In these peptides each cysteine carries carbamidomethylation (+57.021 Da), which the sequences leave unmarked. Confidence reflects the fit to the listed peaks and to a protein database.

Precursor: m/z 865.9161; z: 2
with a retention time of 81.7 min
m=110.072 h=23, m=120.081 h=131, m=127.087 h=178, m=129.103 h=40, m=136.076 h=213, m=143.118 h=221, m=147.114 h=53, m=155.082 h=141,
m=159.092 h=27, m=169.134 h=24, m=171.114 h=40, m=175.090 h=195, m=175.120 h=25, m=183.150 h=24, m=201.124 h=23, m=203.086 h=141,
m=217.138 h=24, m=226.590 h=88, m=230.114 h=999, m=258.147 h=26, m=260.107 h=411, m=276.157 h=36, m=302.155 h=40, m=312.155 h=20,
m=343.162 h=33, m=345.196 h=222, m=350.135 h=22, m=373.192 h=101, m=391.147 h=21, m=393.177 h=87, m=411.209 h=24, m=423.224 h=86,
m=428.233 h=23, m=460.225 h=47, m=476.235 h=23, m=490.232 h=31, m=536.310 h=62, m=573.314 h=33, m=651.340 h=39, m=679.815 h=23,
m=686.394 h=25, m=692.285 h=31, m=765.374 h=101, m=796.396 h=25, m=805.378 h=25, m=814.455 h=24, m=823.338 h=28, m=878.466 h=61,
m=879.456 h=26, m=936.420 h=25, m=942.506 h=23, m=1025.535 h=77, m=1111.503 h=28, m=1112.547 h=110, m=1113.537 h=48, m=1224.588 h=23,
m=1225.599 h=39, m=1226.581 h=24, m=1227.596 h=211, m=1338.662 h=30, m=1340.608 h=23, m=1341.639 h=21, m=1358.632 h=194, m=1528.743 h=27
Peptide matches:
1) AMGIMN[Deamidated]SFINDIFEK [very strong, 98%]
Backbone bonds with an ion: 12 of 14 | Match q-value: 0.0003 | Measured neutral mass: 1729.818 Da
Peak labels:
120.081	immonium F
129.103	y1-H2O
147.114	y1
175.090	a2
203.086	b2
258.147	y2-H2O
260.107	b3
276.157	y2
302.155	internal-MGI
343.162	internal-IND
345.196	a4
350.135	internal-N[Deamidated]SF
373.192	b4
423.224	y3
490.232	internal-FIND
536.310	y4
651.340	y5
679.815	y11 2+
765.374	y6
878.466	y7
1025.535	y8
1227.596	y10
1340.608	y11-H2O
1358.632	y11
1528.743	y13

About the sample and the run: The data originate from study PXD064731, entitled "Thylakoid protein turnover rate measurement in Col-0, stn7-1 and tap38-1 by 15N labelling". The sample comes from Arabidopsis thaliana. Sample conditions: strain: Col-0; genotype: wild type; treatment: 15N metabolic labelling. Enzyme used for proteolysis: trypsin. Fragmentation by HCD; spectra measured on Orbitrap Exploris 240.